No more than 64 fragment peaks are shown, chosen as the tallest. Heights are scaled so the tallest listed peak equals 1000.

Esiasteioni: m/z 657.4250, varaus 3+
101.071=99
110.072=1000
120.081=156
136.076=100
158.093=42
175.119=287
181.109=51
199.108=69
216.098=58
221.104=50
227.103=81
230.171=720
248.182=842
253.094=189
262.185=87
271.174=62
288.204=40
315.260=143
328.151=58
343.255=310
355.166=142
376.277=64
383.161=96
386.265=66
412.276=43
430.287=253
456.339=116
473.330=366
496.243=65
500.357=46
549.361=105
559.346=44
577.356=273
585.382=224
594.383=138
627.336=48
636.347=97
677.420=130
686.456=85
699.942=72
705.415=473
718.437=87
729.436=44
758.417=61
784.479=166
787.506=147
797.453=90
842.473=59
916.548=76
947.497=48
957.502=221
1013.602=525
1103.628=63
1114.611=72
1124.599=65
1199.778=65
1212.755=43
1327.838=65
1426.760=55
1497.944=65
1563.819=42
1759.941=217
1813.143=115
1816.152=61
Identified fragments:
230.171	cleaved tag
315.260	a1
343.255	b1
376.277	y1
456.339	b2
473.330	y2
699.942	b10++
729.436	b5
1199.778	b7
1327.838	b9
1497.944	b11
Proposed peptide: (tmt)-LISDALK(tmt)AGAVPK(tmt) (prob. 90%)
Modifications: a TMT 6/10/11-plex tag on the N-terminus, a TMT 6/10/11-plex tag on K7 and a TMT 6/10/11-plex tag on K13; Error: -0.6 ppm; Matched intensity: 21%; Cleavages seen: 8 of 12; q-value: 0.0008; Species: Homo sapiens; Precursor neutral mass: 1969.253 Da; Order taken from the database: S3-A5, L6-K7, A8-G9

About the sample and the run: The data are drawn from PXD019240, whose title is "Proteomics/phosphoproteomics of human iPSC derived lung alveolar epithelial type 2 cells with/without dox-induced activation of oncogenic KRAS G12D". The sample comes from Homo sapiens. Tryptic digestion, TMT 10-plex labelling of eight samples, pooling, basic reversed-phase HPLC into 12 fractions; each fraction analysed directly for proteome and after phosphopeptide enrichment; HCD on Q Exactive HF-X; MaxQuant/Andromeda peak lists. The peptides come from proteins digested with trypsin. Acquired on Q Exactive HF-X. These are deconvoluted peaks, so an ion of higher charge, the precursor included, can appear at its 1+ m/z.